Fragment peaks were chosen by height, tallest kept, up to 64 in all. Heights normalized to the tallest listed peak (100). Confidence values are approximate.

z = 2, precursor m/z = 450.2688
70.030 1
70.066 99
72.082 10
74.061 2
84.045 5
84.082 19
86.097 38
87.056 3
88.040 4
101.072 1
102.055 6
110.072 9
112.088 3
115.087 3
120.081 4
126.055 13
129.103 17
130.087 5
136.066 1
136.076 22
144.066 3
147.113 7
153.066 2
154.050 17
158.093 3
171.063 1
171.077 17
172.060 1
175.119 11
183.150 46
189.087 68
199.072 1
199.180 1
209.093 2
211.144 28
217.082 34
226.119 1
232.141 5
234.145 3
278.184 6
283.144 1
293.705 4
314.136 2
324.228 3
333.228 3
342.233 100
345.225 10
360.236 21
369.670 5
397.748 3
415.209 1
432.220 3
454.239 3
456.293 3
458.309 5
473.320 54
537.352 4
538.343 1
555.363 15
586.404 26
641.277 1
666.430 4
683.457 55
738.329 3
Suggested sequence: SEPLIGRK
Posterior probability: 0.99
Runners-up: none
Mods: none; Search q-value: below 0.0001; Neutral mass: 898.523 Da; Order not shown by the fragments: S1-E2, G6-R7
Fragment matches:
70.030 1 unknown
70.066 99 P immonium
72.082 10 unknown
74.061 2 unknown
84.045 5 E-H2O immonium
84.082 19 K-NH3 immonium
86.097 38 L/I immonium
87.056 3 unknown
88.040 4 unknown
101.072 1 unknown
102.055 6 E immonium
110.072 9 unknown
112.088 3 R-NH3 immonium
115.087 3 unknown
120.081 4 unknown
126.055 13 unknown
129.103 17 y1-H2O
130.087 5 y1-NH3
136.066 1 unknown
136.076 22 unknown
144.066 3 unknown
147.113 7 y1
153.066 2 unknown
154.050 17 unknown
158.093 3 unknown
171.063 1 unknown
171.077 17 unknown
172.060 1 unknown
175.119 11 unknown
183.150 46 PL-CO internal
189.087 68 a2
199.072 1 b2-H2O
199.180 1 unknown
209.093 2 unknown
211.144 28 PL internal
217.082 34 b2
226.119 1 unknown
232.141 5 unknown
234.145 3 unknown
278.184 6 unknown
283.144 1 unknown
293.705 4 y5++
314.136 2 b3
324.228 3 PLI internal
333.228 3 unknown
342.233 100 y6++
345.225 10 unknown
360.236 21 y3
369.670 5 unknown
397.748 3 y7-H2O++
415.209 1 unknown
432.220 3 unknown
454.239 3 unknown
456.293 3 y4-NH3
458.309 5 unknown
473.320 54 y4
537.352 4 PLIGR internal
538.343 1 unknown
555.363 15 unknown
586.404 26 y5
641.277 1 unknown
666.430 4 y6-NH3
683.457 55 y6
738.329 3 unknown

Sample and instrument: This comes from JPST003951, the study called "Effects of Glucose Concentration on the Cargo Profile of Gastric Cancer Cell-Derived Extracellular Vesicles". The sample was taken from Mus musculus. The sample: strain: GAN-KP gastric cancer cells; material: extracellular vesicles from conditioned medium. Enzyme: trypsin. The measurements were made on Q Exactive.